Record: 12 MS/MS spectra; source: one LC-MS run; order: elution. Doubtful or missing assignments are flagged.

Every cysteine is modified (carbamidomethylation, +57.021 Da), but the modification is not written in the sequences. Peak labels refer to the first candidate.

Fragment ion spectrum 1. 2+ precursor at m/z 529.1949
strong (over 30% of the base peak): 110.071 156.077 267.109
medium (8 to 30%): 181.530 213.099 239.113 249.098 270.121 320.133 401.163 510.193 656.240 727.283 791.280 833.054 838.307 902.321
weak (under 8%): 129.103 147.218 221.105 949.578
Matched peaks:
m/z 156.077: y1
m/z 213.099: y2
m/z 270.121: y3
m/z 401.163: y4
m/z 791.280: y8
m/z 267.109: b2
m/z 510.193: b5
m/z 902.321: b9
m/z 727.283: y8-CH4SO
m/z 249.098: b2-H2O
m/z 320.133: b3-H2O
m/z 239.113: a2
m/z 110.071: H immonium
Top candidate: HEAGDM(ox)MGGH
Match probability: 80%
Runners-up: HEAGDMM(ox)GGH 15%
Same sequence; the site is what is uncertain.

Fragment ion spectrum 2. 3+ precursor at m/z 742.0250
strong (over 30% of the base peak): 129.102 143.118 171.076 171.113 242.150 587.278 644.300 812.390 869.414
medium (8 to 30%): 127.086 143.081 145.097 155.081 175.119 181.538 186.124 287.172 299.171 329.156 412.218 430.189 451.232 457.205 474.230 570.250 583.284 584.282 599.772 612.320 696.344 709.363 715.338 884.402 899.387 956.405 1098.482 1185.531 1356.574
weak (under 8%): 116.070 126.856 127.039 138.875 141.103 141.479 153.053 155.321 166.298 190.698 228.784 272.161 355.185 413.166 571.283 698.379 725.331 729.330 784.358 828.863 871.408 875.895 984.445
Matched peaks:
m/z 175.119: y1
m/z 474.230: y4
m/z 587.278: y5
m/z 644.300: y6
m/z 715.338: y7
m/z 812.390: y8
m/z 869.414: y9
m/z 984.445: y10
m/z 1098.482: y12
m/z 1356.574: y15
m/z 884.402: y19++
m/z 171.113: b2
m/z 272.161: b3
m/z 457.205: y4-NH3
m/z 570.250: y5-NH3
m/z 875.895: y19-NH3++
m/z 143.118: a2
m/z 127.086: int(GP-CO)
m/z 143.081: int(P(ox)G-CO)
m/z 155.081: int(GP)
m/z 171.076: int(P(ox)G)
m/z 186.124: int(GK)
m/z 242.150: int(KP(ox))
m/z 287.172: int(TGK)
m/z 299.171: int(GKP(ox))
m/z 412.218: int(KP(ox)GP(ox))
m/z 413.166: int(P(ox)P(ox)GE)
m/z 583.284: int(P(ox)GP(ox)KGN)
Top candidate: GITGKP(ox)GP(ox)KGNSGGDGPAGP(ox)P(ox)GER
Match probability: 60%

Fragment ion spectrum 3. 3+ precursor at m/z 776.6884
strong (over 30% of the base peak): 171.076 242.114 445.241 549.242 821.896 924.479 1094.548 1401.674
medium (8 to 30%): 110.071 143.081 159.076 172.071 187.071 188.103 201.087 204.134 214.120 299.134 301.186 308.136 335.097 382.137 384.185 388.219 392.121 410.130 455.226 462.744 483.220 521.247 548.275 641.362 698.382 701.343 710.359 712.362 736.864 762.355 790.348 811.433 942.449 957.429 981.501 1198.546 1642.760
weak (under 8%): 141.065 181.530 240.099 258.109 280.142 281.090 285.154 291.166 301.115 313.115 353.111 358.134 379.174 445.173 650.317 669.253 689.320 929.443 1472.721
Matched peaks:
m/z 204.134: y2
m/z 291.166: y3
m/z 388.219: y4
m/z 445.241: y5
m/z 641.362: y7
m/z 698.382: y8
m/z 811.433: y9
m/z 924.479: y10
m/z 462.744: y10++
m/z 981.501: y11
m/z 1094.548: y12
m/z 1401.674: y15
m/z 701.343: y15++
m/z 1472.721: y16
m/z 736.864: y16++
m/z 821.896: y18++
m/z 942.449: y21++
m/z 187.071: b2
m/z 301.115: b3
m/z 358.134: b4
m/z 445.173: b5
m/z 214.120: y5-H2O++
m/z 669.253: b8-NH3
m/z 159.076: a2
m/z 143.081: int(P(ox)G-CO)
m/z 171.076: int(P(ox)G)
m/z 172.071: int(NG)
m/z 201.087: int(SP(ox))
m/z 240.099: int(GSP(ox)-H2O)
m/z 242.114: int(P(ox)GA)
m/z 258.109: int(GSP(ox))
m/z 299.134: int(GAP(ox)G)
m/z 308.136: int(P(ox)GH)
m/z 379.174: int(AP(ox)GH)
m/z 483.220: int(P(ox)GAP(ox)GA)
m/z 549.242: int(P(ox)GAP(ox)GH)
m/z 110.071: H immonium
Top candidate: GENGSP(ox)GAP(ox)GAP(ox)GHP(ox)GP(ox)P(ox)GPVGPSGK
Match probability: 70%

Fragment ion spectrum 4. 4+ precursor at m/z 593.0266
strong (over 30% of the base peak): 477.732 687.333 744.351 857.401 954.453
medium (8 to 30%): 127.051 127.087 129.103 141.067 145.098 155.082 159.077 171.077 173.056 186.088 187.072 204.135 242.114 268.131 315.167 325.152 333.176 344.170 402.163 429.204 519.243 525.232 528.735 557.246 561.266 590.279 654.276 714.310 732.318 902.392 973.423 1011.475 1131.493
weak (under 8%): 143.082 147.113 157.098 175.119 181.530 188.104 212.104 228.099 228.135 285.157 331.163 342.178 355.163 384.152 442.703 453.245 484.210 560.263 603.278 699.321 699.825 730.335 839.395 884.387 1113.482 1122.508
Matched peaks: no assignments
Top candidate: no peptide assigned

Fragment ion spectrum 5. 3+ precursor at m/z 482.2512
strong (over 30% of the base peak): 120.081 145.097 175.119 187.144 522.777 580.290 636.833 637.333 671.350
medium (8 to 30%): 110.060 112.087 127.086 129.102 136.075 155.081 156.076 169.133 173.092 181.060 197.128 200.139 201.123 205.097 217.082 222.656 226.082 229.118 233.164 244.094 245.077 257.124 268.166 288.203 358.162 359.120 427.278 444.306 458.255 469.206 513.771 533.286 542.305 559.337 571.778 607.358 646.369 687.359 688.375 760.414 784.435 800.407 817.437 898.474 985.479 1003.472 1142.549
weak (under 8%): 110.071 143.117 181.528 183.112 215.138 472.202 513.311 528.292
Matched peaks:
m/z 175.119: y1
m/z 444.306: y3
m/z 222.656: y3++
m/z 559.337: y4
m/z 688.375: y5
m/z 458.255: y7++
m/z 522.777: y8++
m/z 580.290: y9++
m/z 636.833: y10++
m/z 687.359: y11++
m/z 173.092: b2
m/z 427.278: y3-NH3
m/z 542.305: y4-NH3
m/z 671.350: y5-NH3
m/z 784.435: y6-NH3
m/z 898.474: y7-NH3
m/z 513.771: y8-H2O++
m/z 1142.549: y9-NH3
m/z 571.778: y9-NH3++
m/z 155.081: b2-H2O
m/z 268.166: b3-H2O
m/z 145.097: a2
m/z 187.144: int(TI-CO)
m/z 197.128: int(TI-H2O)
m/z 201.123: int(ID-CO)
m/z 215.138: int(TI)
m/z 217.082: int(DQ(deam)-CO)
m/z 229.118: int(ID)
m/z 244.094: int(Q(deam)N)
m/z 245.077: int(DQ(deam))
m/z 358.162: int(IDQ(deam))
m/z 359.120: int(DQ(deam)N)
m/z 472.202: int(IDQ(deam)N)
m/z 112.087: R-NH3 immonium
m/z 637.333: y10++ isotope
Top candidate: ATIDQ(deam)NLEDLRR
Match probability: 98%

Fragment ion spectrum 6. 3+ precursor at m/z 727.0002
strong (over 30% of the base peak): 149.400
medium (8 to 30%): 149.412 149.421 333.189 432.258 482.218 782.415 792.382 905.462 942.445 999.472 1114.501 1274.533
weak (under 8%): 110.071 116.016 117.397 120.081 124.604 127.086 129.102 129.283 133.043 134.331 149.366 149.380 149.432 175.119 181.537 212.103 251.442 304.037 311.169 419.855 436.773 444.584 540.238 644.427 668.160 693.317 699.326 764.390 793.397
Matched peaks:
m/z 175.119: y1
m/z 333.189: y3
m/z 432.258: y4
m/z 782.415: y8
m/z 942.445: y9
m/z 999.472: y10
m/z 1114.501: y11
m/z 1274.533: y12
m/z 482.218: b4
m/z 693.317: b6
m/z 792.382: b7
m/z 905.462: b8
m/z 764.390: a7
m/z 311.169: int(PNV)
m/z 110.071: H immonium
m/z 133.043: C(cam) immonium
Top candidate: NMVHPNVICDGCN(-nh3)GPVVGTR
Match probability: 70%

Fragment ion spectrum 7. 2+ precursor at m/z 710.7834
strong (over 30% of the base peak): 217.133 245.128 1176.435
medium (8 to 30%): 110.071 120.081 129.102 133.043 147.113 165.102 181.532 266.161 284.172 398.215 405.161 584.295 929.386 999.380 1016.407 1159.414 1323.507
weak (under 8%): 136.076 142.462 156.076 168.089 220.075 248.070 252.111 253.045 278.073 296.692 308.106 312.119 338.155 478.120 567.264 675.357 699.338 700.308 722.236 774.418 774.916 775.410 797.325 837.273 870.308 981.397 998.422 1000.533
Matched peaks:
m/z 147.113: y1
m/z 284.172: y2
m/z 398.215: y3
m/z 584.295: y4
m/z 1016.407: y8
m/z 1176.435: y9
m/z 1323.507: y10
m/z 245.128: b2
m/z 405.161: b3
m/z 837.273: b7
m/z 129.102: y1-H2O
m/z 266.161: y2-H2O
m/z 567.264: y4-NH3
m/z 797.325: y6-NH3
m/z 999.380: y8-NH3
m/z 1159.414: y9-NH3
m/z 217.133: a2
m/z 220.075: int(CS-CO)
m/z 248.070: int(CS)
m/z 252.111: int(NH)
m/z 308.106: int(FC)
m/z 478.120: int(CSDD)
m/z 110.071: H immonium
m/z 120.081: F immonium
m/z 133.043: C(cam) immonium
Top candidate: PFCSDDDWNHK
Match probability: 99%

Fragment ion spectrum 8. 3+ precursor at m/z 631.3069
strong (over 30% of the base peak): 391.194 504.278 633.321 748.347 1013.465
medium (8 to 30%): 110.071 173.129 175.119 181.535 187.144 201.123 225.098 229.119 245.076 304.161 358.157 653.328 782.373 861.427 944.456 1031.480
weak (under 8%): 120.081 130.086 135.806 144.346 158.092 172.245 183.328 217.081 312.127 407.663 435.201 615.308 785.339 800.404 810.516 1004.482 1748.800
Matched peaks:
m/z 175.119: y1
m/z 304.161: y2
m/z 391.194: y3
m/z 504.278: y4
m/z 633.321: y5
m/z 748.347: y6
m/z 861.427: y7
m/z 229.119: b2
m/z 653.328: b6
m/z 944.456: b9
m/z 1031.480: b10
m/z 158.092: y1-NH3
m/z 615.308: y5-H2O
m/z 1013.465: b10-H2O
m/z 201.123: a2
m/z 217.081: int(SE)
m/z 225.098: int(SH)
m/z 245.076: int(DE)
m/z 110.071: H immonium
m/z 120.081: F immonium
Top candidate: LDISHSFSGSLDELSER
Match probability: 99%

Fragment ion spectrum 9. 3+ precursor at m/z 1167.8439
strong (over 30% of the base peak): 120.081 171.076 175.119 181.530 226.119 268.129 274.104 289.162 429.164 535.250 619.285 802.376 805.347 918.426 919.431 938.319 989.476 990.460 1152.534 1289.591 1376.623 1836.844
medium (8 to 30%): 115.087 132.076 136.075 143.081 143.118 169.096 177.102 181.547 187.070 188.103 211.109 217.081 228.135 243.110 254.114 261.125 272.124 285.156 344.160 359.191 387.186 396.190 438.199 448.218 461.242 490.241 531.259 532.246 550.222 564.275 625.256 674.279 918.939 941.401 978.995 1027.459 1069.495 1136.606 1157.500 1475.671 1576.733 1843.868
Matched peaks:
m/z 175.119: y1
m/z 490.241: y3
m/z 619.285: y4
m/z 805.347: y6
m/z 918.426: y7
m/z 989.476: y8
m/z 1152.534: y9
m/z 1289.591: y10
m/z 1376.623: y11
m/z 1475.671: y12
m/z 1576.733: y13
m/z 1836.844: y15
m/z 918.939: y15++
m/z 169.096: b2-H2O
m/z 274.104: int(SEG)
m/z 285.156: int(GLN)
m/z 387.186: int(SEGL)
m/z 429.164: int(PTDD)
m/z 461.242: int(PYTV)
m/z 120.081: F immonium
m/z 136.075: Y immonium
m/z 919.431: y7 isotope
Top candidate: VSEGLNQPTDDSCFDPYTVSHYAIGEEWER
Match probability: 90%

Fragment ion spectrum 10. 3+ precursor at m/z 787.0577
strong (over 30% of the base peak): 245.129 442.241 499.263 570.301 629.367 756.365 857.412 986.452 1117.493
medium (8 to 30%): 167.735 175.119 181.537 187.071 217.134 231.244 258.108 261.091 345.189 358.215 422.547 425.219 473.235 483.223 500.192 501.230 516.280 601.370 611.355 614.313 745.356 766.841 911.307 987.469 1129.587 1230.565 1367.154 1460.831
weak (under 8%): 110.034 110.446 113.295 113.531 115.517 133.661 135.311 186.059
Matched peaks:
m/z 175.119: y1
m/z 345.189: y3
m/z 442.241: y4
m/z 499.263: y5
m/z 570.301: y6
m/z 756.365: y8
m/z 857.412: y9
m/z 986.452: y10
m/z 1117.493: y11
m/z 1230.565: y12
m/z 516.280: b5
m/z 629.367: b6
m/z 1129.587: b12
m/z 425.219: y4-NH3
m/z 987.469: y20-NH3++
m/z 611.355: b6-H2O
m/z 601.370: a6
m/z 187.071: int(GE)
m/z 217.134: int(PF-CO)
m/z 245.129: int(PF)
m/z 258.108: int(P(ox)GS)
m/z 261.091: int(ME)
m/z 358.215: int(LPF)
m/z 501.230: int(P(ox)GSSGV)
Top candidate: TGLPFLP(ox)GSSGVIMETGEAGPP(ox)GR
Match probability: 40%

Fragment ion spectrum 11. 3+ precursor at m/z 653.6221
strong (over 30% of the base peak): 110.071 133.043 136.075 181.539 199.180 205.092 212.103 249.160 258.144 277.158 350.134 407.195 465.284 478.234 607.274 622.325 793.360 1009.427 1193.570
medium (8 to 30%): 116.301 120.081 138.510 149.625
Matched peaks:
m/z 407.195: y3
m/z 478.234: y4
m/z 607.274: y5
m/z 793.360: y6
m/z 1009.427: y8
m/z 277.158: b2
m/z 258.144: y2-H2O
m/z 249.160: a2
m/z 350.134: int(YDA)
m/z 133.043: C(cam) immonium
m/z 136.075: Y immonium
Top candidate: IYDAVDICDTWEAMEK
Match probability: 90%

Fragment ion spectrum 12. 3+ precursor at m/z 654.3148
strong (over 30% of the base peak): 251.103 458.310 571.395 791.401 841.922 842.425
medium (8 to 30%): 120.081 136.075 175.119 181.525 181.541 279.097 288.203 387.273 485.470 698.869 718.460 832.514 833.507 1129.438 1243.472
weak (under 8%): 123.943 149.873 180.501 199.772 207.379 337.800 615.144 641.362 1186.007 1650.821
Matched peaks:
m/z 175.119: y1
m/z 288.203: y2
m/z 387.273: y3
m/z 458.310: y4
m/z 571.395: y5
m/z 718.460: y6
m/z 832.514: y7
m/z 791.401: y14++
m/z 841.922: y15++
m/z 279.097: b2
m/z 1129.438: b10
m/z 1243.472: b11
m/z 251.103: a2
m/z 120.081: F immonium
m/z 136.075: Y immonium
m/z 842.425: y15++ isotope
Top candidate: DYTGEDVTPENFLAVLR, carrying a sodium ion in place of a proton (+21.982 Da) at an undetermined site
Match probability: 90%

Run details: Species: Mus musculus. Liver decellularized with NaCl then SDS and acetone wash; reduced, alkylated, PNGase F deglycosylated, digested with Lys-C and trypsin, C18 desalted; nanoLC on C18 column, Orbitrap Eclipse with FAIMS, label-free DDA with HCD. The sample: material: liver extracellular matrix scaffold; genotype: wild type (Mfap2+/+ littermate); treatment: carbon tetrachloride (CCl4) injection; time: 8 weeks of CCl4; extract: decellularized insoluble matrix, in-solution digest. Peptides were generated by digestion with trypsin. How were the ions fragmented? By HCD.